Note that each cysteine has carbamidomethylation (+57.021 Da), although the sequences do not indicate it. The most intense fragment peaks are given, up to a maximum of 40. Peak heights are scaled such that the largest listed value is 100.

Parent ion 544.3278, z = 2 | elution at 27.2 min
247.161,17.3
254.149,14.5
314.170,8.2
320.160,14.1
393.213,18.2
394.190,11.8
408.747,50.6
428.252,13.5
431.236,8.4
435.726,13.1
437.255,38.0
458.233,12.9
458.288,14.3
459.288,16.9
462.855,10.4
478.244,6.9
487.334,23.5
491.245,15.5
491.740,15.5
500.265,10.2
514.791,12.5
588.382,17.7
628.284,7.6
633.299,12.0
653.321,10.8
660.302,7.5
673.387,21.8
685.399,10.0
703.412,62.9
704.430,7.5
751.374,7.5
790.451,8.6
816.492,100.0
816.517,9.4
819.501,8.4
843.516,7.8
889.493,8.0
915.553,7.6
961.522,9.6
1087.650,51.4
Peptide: ATVIDTLKAR, firm
Precursor error: +1.2 ppm
Intensity explained: 50%
Protein: Lipoyl synthase (lipA, B8GW82)
Position in protein: 2-11
Protein's organism: Caulobacter vibrioides
Stretches of unproven order: A1-T2, L7-R10
Fragment ions: b_3-18 254.149, y_7(2+) 408.747, y_8(2+) 458.288, y_4 487.334, b_5 500.265, y_5 588.382, y_6-18 685.399, y_6 703.412, y_7 816.492, y_8 915.553, p 1087.650

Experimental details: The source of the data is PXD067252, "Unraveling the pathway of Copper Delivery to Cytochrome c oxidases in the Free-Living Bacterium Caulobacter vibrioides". Sample organism: Caulobacter vibrioides NA1000. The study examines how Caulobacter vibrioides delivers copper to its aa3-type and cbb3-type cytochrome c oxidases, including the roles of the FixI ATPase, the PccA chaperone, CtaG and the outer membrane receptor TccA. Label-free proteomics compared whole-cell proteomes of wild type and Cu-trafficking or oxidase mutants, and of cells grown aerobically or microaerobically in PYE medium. Conditions of this sample: strain: NA1000; material: whole cells. Protease for the digest: trypsin. The mass spectrometer used for acquisition was timsTOF Pro.